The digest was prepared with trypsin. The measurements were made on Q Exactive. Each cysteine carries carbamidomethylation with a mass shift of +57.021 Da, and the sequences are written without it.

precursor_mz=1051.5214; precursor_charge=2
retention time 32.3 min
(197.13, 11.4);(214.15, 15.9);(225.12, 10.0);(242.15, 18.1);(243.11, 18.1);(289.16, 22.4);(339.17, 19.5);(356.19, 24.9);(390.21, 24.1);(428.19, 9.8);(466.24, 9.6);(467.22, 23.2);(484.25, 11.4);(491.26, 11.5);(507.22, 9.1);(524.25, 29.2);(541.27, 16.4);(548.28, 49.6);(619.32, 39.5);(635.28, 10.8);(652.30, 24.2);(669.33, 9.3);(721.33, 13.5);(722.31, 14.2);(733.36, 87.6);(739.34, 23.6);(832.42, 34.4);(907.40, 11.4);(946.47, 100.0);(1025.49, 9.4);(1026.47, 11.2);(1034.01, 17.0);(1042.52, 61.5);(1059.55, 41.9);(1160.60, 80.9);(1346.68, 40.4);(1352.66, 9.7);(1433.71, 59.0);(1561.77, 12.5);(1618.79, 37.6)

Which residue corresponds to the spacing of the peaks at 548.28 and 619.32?
Delta = 71.04; match: alanine (A) (residue mass 71.04).

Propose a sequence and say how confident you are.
{"QLNQGQSWTINVNAGTTGGR": "secure"}

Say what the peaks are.
214.15 a2; 225.12 b2-NH3; 242.15 b2; 289.16 y3; 339.17 b3-NH3; 356.19 b3; 390.21 y4; 428.19 internal NQGQ; 466.24 b4-H2O; 467.22 b4-NH3; 484.25 b4; 491.26 y5; 524.25 b5-NH3; 541.27 b5; 548.28 y6; 619.32 y7; 652.30 b6-NH3; 669.33 b6; 733.36 y8; 739.34 b7-NH3; 832.42 y9; 946.47 y10; 1025.49 b9-H2O; 1026.47 b9-NH3; 1042.52 p-H2O++; 1059.55 y11; 1160.60 y12; 1346.68 y13; 1352.66 b12-NH3; 1433.71 y14; 1561.77 y15; 1618.79 y16

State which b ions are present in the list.
b2, b3, b4, b5 and b6.

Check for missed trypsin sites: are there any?
No missed sites.